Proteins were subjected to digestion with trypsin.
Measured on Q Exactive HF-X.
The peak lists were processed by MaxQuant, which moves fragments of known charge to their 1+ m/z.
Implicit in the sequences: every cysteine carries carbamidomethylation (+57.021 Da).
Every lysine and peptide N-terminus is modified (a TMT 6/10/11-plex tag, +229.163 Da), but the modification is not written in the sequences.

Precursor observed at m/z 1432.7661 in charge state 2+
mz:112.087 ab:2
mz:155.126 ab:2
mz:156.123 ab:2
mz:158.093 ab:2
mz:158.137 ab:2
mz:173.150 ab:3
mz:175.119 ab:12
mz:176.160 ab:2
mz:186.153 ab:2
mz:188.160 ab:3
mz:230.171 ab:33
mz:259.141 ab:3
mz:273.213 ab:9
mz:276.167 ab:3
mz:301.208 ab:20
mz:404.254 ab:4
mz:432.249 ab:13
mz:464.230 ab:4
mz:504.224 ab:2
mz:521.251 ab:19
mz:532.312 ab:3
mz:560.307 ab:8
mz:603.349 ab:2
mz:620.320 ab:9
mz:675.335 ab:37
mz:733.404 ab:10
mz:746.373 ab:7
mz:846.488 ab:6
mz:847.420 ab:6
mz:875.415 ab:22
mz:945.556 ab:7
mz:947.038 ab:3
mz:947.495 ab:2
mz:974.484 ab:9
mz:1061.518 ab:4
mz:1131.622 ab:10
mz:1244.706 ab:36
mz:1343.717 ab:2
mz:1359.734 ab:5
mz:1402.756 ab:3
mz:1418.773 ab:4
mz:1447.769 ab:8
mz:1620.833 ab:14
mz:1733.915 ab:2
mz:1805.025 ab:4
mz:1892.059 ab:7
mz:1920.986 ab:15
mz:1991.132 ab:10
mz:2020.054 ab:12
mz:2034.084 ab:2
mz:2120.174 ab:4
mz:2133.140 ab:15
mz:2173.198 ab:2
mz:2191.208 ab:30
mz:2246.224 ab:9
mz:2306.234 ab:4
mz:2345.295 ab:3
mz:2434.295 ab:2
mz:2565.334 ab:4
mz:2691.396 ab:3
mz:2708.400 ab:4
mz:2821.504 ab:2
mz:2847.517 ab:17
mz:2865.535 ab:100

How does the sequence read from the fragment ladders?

Neutral precursor mass: 2863.518 Da, from m/z 1432.7661 at charge 2+.

Stepping through the y ions from the C-terminus, beginning from water plus a proton (19.018):
y1 175.119: +156.101 = R
y2 276.167: +101.048 = T
y4 464.230: +188.063 = possibly G + M, or S + T
y5 521.251: +57.021 = G
y6 620.320: +99.069 = V
y7 733.404: +113.084 = L/I
y8 846.488: +113.084 = L/I
y9 945.556: +99.068 = V
y 1131.622: +186.066 = possibly W, or A + D, or E + G
y 1244.706: +113.084 = L/I
y 1359.734: +115.028 = D
Subtracting the last y ion from MH+: 1504.79 = an unread stretch

Here is the b series, read from the N-terminus and starting from a proton (1.007):
b1 301.208: +300.201 = A with the terminal +229.16
b2 432.249: +131.041 = M
b3 560.307: +128.058 = Q
b4 675.335: +115.028 = D
b5 746.373: +71.038 = A
b6 875.415: +129.042 = E
b7 974.484: +99.069 = V
b8 1061.518: +87.034 = S
b9 1418.773: +357.255 = K(+229.16)
b11 1620.833: +202.060 = possibly A + M, or D + S
b12 1733.915: +113.082 = L/I

From b 1418.773, y 1359.734 and the neutral mass: 87.03 = S

Together the steps give AMQDAEVSKSDL[gap 186.066]VLLVG[gap 188.063]TR, with each open stretch written as its mass. Leu and Ile weigh the same, so both are written L.

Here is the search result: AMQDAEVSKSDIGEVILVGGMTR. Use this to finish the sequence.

The gap of 186.066 is GE, calculated 186.064.
The gap of 188.063 is GM, calculated 188.062.
The whole peptide comes to 2863.519 Da, against 2863.518 measured.

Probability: 0.99
Ions assigned:
m/z 112.087: imm R-NH3
m/z 158.093: y1-NH3
m/z 175.119: y1
m/z 230.171: whole tag
m/z 259.141: y2-NH3
m/z 273.213: a1
m/z 276.167: y2
m/z 301.208: b1
m/z 404.254: a2
m/z 432.249: b2
m/z 464.230: y4
m/z 504.224: y5-NH3
m/z 521.251: y5
m/z 532.312: a3
m/z 560.307: b3
m/z 620.320: y6
m/z 675.335: b4
m/z 733.404: y7
m/z 746.373: b5
m/z 846.488: y8
m/z 847.420: a6
m/z 875.415: b6
m/z 945.556: y9
m/z 974.484: b7
m/z 1061.518: b8
m/z 1131.622: y11
m/z 1244.706: y12
m/z 1359.734: y13
m/z 1418.773: b9
m/z 1620.833: b11
m/z 1733.915: b12